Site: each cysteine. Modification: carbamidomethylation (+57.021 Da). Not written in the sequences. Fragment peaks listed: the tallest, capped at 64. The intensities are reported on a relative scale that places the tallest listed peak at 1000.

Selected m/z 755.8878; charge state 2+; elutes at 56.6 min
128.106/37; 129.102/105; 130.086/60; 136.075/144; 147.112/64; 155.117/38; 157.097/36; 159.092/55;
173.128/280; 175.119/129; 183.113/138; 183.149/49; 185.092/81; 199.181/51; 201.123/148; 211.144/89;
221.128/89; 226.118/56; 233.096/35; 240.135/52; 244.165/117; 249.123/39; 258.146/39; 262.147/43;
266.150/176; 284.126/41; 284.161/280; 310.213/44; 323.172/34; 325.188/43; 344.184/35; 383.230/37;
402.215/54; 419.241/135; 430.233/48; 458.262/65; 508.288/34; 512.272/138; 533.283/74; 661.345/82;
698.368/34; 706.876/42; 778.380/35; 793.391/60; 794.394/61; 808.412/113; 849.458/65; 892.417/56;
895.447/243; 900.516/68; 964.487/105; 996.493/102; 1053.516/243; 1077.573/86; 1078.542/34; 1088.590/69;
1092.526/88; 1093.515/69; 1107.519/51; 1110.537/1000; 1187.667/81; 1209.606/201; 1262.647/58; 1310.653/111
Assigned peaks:
imm(Y)	136.08
y1	175.12
y8	964.49
a2	221.13
y9	1077.57
y7	849.46
y11	1262.65
b2	249.12
y4	508.29
Assignment: TFGQIDQNVYGIR
Estimated confidence: 0.90
Mods: none
Monoisotopic mass: 1509.7576 Da
Source protein: Interleukin-6 receptor subunit beta (IL6ST, A0A6J2E2G1)
Residues: 107-119
Measured neutral mass: 1509.761 Da

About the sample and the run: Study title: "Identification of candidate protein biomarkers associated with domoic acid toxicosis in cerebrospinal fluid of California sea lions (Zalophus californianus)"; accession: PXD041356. The sample was sourced from Zalophus californianus. Conditions of this sample: material: cerebrospinal fluid; setting: stranded animals in rehabilitation, collected post-mortem. Proteins were digested with trypsin. Note that the instrument was Orbitrap Fusion Lumos.